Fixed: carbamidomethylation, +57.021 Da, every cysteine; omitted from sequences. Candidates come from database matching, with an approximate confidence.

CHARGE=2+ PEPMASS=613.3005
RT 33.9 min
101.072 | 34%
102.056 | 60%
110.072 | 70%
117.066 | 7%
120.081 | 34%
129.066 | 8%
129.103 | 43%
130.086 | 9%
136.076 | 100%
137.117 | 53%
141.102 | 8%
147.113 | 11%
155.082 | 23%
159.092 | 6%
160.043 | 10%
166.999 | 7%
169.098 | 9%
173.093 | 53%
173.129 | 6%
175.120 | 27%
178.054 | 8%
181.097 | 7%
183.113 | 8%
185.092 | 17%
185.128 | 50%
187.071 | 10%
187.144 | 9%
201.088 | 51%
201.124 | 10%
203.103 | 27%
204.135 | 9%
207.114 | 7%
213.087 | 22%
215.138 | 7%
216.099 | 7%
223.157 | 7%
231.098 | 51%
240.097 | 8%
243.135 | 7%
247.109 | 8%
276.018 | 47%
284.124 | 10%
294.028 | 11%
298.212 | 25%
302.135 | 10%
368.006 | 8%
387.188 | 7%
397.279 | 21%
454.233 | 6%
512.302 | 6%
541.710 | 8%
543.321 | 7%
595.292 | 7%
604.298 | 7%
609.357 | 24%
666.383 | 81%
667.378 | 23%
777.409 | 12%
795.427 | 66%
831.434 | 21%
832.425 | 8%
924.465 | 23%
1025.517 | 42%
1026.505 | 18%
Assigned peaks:
185.128 → y(1) +R[+10.0083]
298.212 → y(2) +L
397.279 → y(3) +V
512.302 → y(4) +D
609.357 → y(5) +P
666.383 → y(6) +G
795.427 → y(7) +E
924.465 → y(8) +E
1025.517 → y(9) +T
201.088 → b(2) +AE
302.135 → b(3) +T
777.409 → y(7)-H2O
284.124 → b(3)-H2O
173.093 → a(2)
604.298 → prec-H2O^2
102.056 → imm E
Rank 1: AETEEGPDVLR[+10.0083]
Estimated confidence: 99%
Could also be: none
Modifications: a heavy SILAC label on R11; Chemical formula: C44[13C]6H82N10[15N]4O21; Precursor error: +0.2 ppm; Bond coverage: 9 of 10; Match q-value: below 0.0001; Measured neutral mass: 1224.586 Da; Residues whose order the peaks leave open: A1-E2

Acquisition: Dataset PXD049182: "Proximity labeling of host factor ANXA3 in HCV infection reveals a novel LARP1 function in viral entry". Sample conditions: organism: Homo sapiens; hepatitis C virus; strain: Huh7.5; material: cell lysate streptavidin pull-down; extract: biotinylated proteins, streptavidin enrichment, in-gel trypsin digest. Protease used: trypsin. Spectra were acquired by HCD fragmentation; the instrument was Q Exactive.